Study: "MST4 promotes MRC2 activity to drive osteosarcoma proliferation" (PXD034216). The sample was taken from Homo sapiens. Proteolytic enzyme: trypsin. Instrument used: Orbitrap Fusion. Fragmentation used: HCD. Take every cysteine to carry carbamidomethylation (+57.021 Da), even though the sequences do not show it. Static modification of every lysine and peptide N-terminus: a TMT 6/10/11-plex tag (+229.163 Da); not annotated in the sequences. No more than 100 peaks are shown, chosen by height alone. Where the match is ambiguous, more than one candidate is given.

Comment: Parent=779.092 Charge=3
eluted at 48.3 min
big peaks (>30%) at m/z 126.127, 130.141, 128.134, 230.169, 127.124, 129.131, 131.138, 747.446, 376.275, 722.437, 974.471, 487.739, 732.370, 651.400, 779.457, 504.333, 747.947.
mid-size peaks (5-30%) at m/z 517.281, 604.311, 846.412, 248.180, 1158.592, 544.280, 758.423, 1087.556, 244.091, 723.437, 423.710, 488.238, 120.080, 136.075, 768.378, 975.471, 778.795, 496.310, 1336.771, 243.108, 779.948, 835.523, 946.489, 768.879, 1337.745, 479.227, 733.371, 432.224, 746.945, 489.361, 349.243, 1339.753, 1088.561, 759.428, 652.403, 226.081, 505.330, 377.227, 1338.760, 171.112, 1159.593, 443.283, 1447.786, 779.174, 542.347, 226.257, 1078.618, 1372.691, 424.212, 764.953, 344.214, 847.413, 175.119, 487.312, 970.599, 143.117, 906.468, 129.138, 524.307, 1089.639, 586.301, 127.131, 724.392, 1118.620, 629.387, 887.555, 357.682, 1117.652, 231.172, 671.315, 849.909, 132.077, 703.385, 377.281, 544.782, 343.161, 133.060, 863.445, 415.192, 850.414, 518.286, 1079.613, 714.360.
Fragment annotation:
m/z 120.080: immonium F
m/z 126.127: reporter ion
m/z 127.124: reporter ion
m/z 127.131: reporter ion
m/z 128.134: reporter ion
m/z 129.131: reporter ion
m/z 129.138: reporter ion
m/z 130.141: reporter ion
m/z 131.138: reporter ion
m/z 230.169: intact tag
m/z 231.172: intact tag+i
m/z 343.161: internal-VDQ
m/z 376.275: y1
m/z 377.281: y1+i
m/z 504.333: y2
m/z 517.281: b3
m/z 518.286: b3+i
m/z 586.301: b4-H2O
m/z 604.311: b4
m/z 651.400: y3
m/z 652.403: y3+i
m/z 714.360: b5-H2O
m/z 722.437: y4
m/z 723.437: y4+i
m/z 732.370: b5
m/z 733.371: b5+i
m/z 835.523: y5
m/z 846.412: b6
m/z 847.413: b6+i
m/z 974.471: b7
m/z 975.471: b7+i
m/z 1087.556: b8
m/z 1088.561: b8+i
m/z 1158.592: b9
m/z 1159.593: b9+i
m/z 1372.691: b11
Candidates:
1) TGESQNQLAVDQIAFQK (0.99)
PTMs: only the fixed ones
Share of listed intensity explained: 60%
Cleavages seen: 13 of 16
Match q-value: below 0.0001
Protein: Fanconi anemia group D2 protein (FANCD2, Q9BXW9)
Location: 61-77
Residues the ladder does not order: T1-E3, V10-D11